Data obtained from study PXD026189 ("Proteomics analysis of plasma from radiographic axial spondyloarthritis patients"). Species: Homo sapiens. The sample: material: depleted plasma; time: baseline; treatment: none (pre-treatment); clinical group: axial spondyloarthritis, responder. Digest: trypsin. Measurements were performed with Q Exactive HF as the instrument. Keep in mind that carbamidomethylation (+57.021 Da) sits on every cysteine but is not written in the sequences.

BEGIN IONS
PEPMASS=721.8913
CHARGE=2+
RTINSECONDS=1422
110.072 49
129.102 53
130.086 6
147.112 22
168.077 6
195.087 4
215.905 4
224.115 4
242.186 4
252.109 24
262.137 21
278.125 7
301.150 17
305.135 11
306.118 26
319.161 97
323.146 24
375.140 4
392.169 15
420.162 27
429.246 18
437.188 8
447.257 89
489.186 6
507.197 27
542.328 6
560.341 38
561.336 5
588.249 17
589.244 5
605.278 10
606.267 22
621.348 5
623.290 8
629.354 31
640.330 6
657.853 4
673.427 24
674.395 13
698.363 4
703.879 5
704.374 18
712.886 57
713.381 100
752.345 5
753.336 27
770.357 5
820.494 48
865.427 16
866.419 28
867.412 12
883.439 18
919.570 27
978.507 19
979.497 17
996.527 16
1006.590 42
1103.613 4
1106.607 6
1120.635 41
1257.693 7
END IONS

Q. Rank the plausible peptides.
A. QGHNSVFLIKGDK (near certain, 99%)

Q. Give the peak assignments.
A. {"Imm-H": 110.072, "y1-H2O": 129.102, "y1-NH3": 130.086, "y1": 147.112, "b2-H2O": 168.077, "GH internal": 195.087, "HN-CO internal": 224.115, "IK internal": 242.186, "HN internal": 252.109, "y2": 262.137, "y3-H2O": 301.150, "b3-H2O": 305.135, "b3-NH3": 306.118, "y3": 319.161, "b3": 323.146, "b4-NH3": 420.162, "y4-H2O": 429.246, "b4": 437.188, "y4": 447.257, "b5-NH3": 507.197, "y5-H2O": 542.328, "y5": 560.341, "b6-H2O": 605.278, "b6-NH3": 606.267, "b6": 623.290, "y11(2+)": 629.354, "b12-NH3(2+)": 640.330, "y12(2+)": 657.853, "y6": 673.427, "precursor-H2O(2+)": 712.886, "precursor-NH3(2+)": 713.381, "b7-H2O": 752.345, "b7-NH3": 753.336, "b7": 770.357, "y7": 820.494, "b8-H2O": 865.427, "b8-NH3": 866.419, "b8": 883.439, "y8": 919.570, "b9-H2O": 978.507, "b9-NH3": 979.497, "b9": 996.527, "y9": 1006.590, "y10-NH3": 1103.613, "b10-H2O": 1106.607, "y10": 1120.635, "y11": 1257.693}

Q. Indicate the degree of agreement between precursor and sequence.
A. That is an error of +0.2 ppm, since the calculated m/z is 721.8912.

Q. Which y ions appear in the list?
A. y1, y2, y3, y4, y5, y6, y7, y8, y9, y10, y11 and y12.